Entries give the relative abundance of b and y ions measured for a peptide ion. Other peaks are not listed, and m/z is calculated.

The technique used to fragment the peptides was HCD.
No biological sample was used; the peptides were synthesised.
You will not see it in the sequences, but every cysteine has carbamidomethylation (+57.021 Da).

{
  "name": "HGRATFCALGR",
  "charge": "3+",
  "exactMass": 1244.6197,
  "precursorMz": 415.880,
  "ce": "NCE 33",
  "peak_list": [[173.116,1,"y3++"],[175.119,17,"y1+"],[176.098,4,"b3++"],[195.088,3,"b2+"],[208.634,1,"y4++"],[211.617,1,"b4++"],[232.140,17,"y2+"],[262.140,9,"b5++"],[288.650,3,"y5++"],[335.675,8,"b6++"],[345.224,27,"y3+"],[351.189,2,"b3+"],[362.184,1,"y6++"],[415.690,21,"b7++"],[416.262,41,"y4+"],[422.226,1,"b4+"],[451.208,11,"b8++"],[507.751,1,"b9++"],[523.274,6,"b5+"],[526.277,3,"y9++"],[536.261,1,"b10++"],[554.788,100,"y10++"],[576.292,37,"y5+"],[670.342,7,"b6+"],[723.361,8,"y6+"],[824.408,3,"y7+"],[830.373,1,"b7+"],[895.445,5,"y8+"],[901.410,3,"b8+"]]
}

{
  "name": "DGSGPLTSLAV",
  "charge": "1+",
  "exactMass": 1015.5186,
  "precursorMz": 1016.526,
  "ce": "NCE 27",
  "peak_list": [[189.123,2,"y2+"],[260.088,1,"b3+"],[302.207,4,"y3+"],[317.109,7,"b4+"],[389.239,2,"y4+"],[414.162,9,"b5+"],[490.287,13,"y5+"],[527.246,61,"b6+"],[628.294,100,"b7+"],[700.424,39,"y7+"],[715.326,49,"b8+"],[757.445,16,"y8+"],[828.410,64,"b9+"],[844.477,3,"y9+"],[899.447,74,"b10+"],[901.499,2,"y10+"]]
}

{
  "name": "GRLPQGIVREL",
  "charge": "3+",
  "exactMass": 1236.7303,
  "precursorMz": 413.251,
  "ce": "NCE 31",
  "peak_list": [[132.102,4,"y1+"],[214.130,24,"b2+"],[258.661,2,"y4++"],[276.666,1,"b5++"],[305.177,4,"b6++"],[327.214,57,"b3+"],[417.246,17,"y3+"],[424.267,4,"b4+"],[489.304,1,"b9++"],[516.314,100,"y4+"],[552.325,10,"b5+"],[609.347,30,"b6+"],[629.398,13,"y5+"],[686.420,71,"y6+"],[722.431,1,"b7+"],[814.478,3,"y7+"]]
}

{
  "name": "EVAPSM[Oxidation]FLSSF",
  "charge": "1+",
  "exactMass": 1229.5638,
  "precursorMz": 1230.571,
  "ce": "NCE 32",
  "peak_list": [[166.086,6,"y1+"],[229.118,12,"b2+"],[253.118,8,"y2+"],[300.155,12,"b3+"],[340.150,9,"y3+"],[397.208,7,"b4+"],[453.234,9,"y4+"],[484.240,12,"b5+"],[600.303,10,"y5+"],[631.276,25,"b6+"],[747.338,9,"y6+"],[778.344,37,"b7+"],[891.428,19,"b8+"],[931.423,100,"y8+"],[978.460,5,"b9+"],[1002.460,37,"y9+"]]
}

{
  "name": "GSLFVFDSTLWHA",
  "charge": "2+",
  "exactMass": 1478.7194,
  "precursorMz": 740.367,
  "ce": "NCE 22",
  "peak_list": [[227.114,10,"y2+"],[258.145,16,"b3+"],[405.213,32,"b4+"],[413.193,11,"y3+"],[504.282,34,"b5+"],[526.277,10,"y4+"],[538.264,3,"y9++"],[611.798,13,"y10++"],[627.325,7,"y5+"],[651.350,12,"b6+"],[668.340,6,"y11++"],[695.843,4,"b12++"],[714.357,12,"y6+"],[766.377,4,"b7+"],[829.384,30,"y7+"],[853.409,2,"b8+"],[954.457,2,"b9+"],[976.452,100,"y8+"],[1067.541,2,"b10+"],[1075.521,47,"y9+"],[1222.589,17,"y10+"]]
}

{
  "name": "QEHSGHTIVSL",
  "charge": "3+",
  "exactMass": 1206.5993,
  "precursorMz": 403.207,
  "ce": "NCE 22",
  "peak_list": [[132.102,100,"y1+"],[219.134,60,"y2+"],[389.167,54,"b7++"],[445.709,75,"b8++"],[495.244,89,"b9++"],[538.760,88,"b10++"],[777.327,10,"b7+"]]
}

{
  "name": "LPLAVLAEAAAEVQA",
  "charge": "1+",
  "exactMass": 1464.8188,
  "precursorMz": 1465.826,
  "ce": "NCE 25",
  "peak_list": [[395.265,6,"b4+"],[494.334,10,"b5+"],[607.418,17,"b6+"],[678.455,19,"b7+"],[807.497,43,"b8+"],[859.416,10,"y9+"],[878.535,53,"b9+"],[949.572,68,"b10+"],[972.500,9,"y10+"],[1149.651,9,"b12+"],[1376.778,100,"b14+"]]
}

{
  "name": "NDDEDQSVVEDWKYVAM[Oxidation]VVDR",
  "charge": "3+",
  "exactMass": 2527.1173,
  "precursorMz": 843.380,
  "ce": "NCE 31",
  "peak_list": [[175.119,37,"y1+"],[230.077,100,"b2+"],[290.146,11,"y2+"],[345.104,45,"b3+"],[389.214,16,"y3+"],[474.147,21,"b4+"],[488.283,14,"y4+"],[548.795,18,"y9++"],[589.174,21,"b5+"],[635.318,19,"y5+"],[641.834,32,"y10++"],[699.348,21,"y11++"],[706.355,62,"y6+"],[717.232,6,"b6+"],[763.869,28,"y12++"],[804.264,3,"b7+"],[805.424,43,"y7+"],[813.403,78,"y13++"],[862.937,35,"y14++"],[906.453,81,"y15++"],[968.487,81,"y8+"],[970.483,39,"y16++"],[1027.996,46,"y17++"],[1092.518,31,"y18++"],[1096.582,21,"y9+"],[1150.031,34,"y19++"],[1207.544,7,"y20++"],[1282.661,17,"y10+"],[1397.688,8,"y11+"],[1526.731,8,"y12+"],[1625.799,7,"y13+"]]
}

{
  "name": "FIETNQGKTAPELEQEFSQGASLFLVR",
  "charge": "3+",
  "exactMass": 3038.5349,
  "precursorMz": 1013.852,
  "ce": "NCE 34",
  "peak_list": [[175.119,50,"y1+"],[261.160,54,"b2+"],[274.187,23,"y2+"],[387.271,33,"y3+"],[390.202,19,"b3+"],[491.250,8,"b4+"],[534.340,36,"y4+"],[594.306,2,"b11++"],[605.293,7,"b5+"],[647.424,17,"y5+"],[658.828,4,"b12++"],[715.370,5,"b13++"],[733.352,10,"b6+"],[734.456,40,"y6+"],[779.891,2,"b14++"],[790.373,5,"b7+"],[805.493,27,"y7+"],[862.515,100,"y8+"],[908.442,3,"b16++"],[918.468,5,"b8+"],[975.502,3,"y17++"],[990.573,41,"y9+"],[1019.516,8,"b9+"],[1077.605,73,"y10+"],[1089.521,1,"b19++"],[1090.553,19,"b10+"],[1224.674,53,"y11+"],[1316.648,6,"b12+"],[1353.716,26,"y12+"],[1429.732,4,"b13+"],[1446.740,2,"y26++"],[1481.775,13,"y13+"],[1558.775,5,"b14+"],[1610.817,6,"y14+"],[1686.833,1,"b15+"],[1723.901,2,"y15+"],[1949.997,4,"y17+"]]
}

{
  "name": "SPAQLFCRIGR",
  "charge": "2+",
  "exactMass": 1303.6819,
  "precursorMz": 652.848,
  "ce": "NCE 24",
  "peak_list": [[175.119,11,"y1+"],[185.092,1,"b2+"],[232.140,3,"y2+"],[256.129,3,"b3+"],[345.224,2,"y3+"],[384.188,4,"b4+"],[461.258,3,"y7++"],[497.272,2,"b5+"],[525.287,4,"y8++"],[560.806,5,"y9++"],[609.332,4,"y10++"],[644.340,100,"b6+"],[661.356,3,"y5+"],[808.425,4,"y6+"],[921.509,4,"y7+"],[960.472,5,"b8+"],[1130.578,11,"b10+"]]
}

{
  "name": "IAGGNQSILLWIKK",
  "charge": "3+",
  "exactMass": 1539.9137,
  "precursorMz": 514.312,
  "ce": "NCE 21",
  "peak_list": [[147.113,1,"y1+"],[185.128,18,"b2+"],[242.150,1,"b3+"],[275.208,1,"y2+"],[344.231,1,"y5++"],[388.292,1,"y3+"],[400.773,1,"y6++"],[457.315,1,"y7++"],[541.273,1,"b6+"],[564.861,1,"y9++"],[574.371,2,"y4+"],[621.882,1,"y10++"],[628.305,1,"b7+"],[650.393,2,"y11++"],[678.904,100,"y12++"],[687.455,2,"y5+"],[714.422,74,"y13++"],[741.389,1,"b8+"],[800.539,2,"y6+"],[854.473,1,"b9+"],[913.623,1,"y7+"],[967.557,1,"b10+"],[1000.655,1,"y8+"],[1153.636,1,"b11+"]]
}

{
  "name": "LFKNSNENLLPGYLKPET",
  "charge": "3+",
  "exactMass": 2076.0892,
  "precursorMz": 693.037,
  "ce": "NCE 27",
  "peak_list": [[120.066,2,"y1+"],[261.160,4,"b2+"],[346.161,8,"y3+"],[417.211,1,"b7++"],[452.742,78,"y8++"],[474.233,21,"b8++"],[503.298,2,"b4+"],[509.284,6,"y9++"],[530.775,25,"b9++"],[587.317,8,"b10++"],[590.330,1,"b5+"],[704.373,2,"b6+"],[750.403,4,"y6+"],[807.425,10,"y7+"],[833.415,4,"b7+"],[866.475,1,"b15++"],[904.477,100,"y8+"],[908.976,1,"y16++"],[947.458,15,"b8+"],[1017.562,4,"y9+"],[1060.542,23,"b9+"],[1173.626,14,"b10+"]]
}